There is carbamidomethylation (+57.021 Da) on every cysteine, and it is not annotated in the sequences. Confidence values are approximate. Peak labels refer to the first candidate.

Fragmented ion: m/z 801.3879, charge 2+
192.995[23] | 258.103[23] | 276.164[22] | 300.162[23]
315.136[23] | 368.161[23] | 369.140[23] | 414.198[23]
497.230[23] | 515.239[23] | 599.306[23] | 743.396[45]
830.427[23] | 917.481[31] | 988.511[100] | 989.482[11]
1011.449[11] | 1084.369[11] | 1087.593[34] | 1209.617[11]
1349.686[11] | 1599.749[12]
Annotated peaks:
b3+: 258.103
y2+: 276.164
AEV internal: 300.162
GEQ internal: 315.136
b4-H2O+: 369.140
b5+: 515.239
y12-H2O++: 599.306
y7+: 743.396
y8+: 830.427
y9+: 917.481
y10+: 988.511
y11+: 1087.593
Peptide call: EAGEQVASSPAEVAEK
Conf.: 90%
Modified residues: none
Formula: C66H108N18O28
Precursor mass error: +2.0 ppm
Explained intensity: 71%
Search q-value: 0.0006

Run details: Proteins were subjected to digestion with trypsin.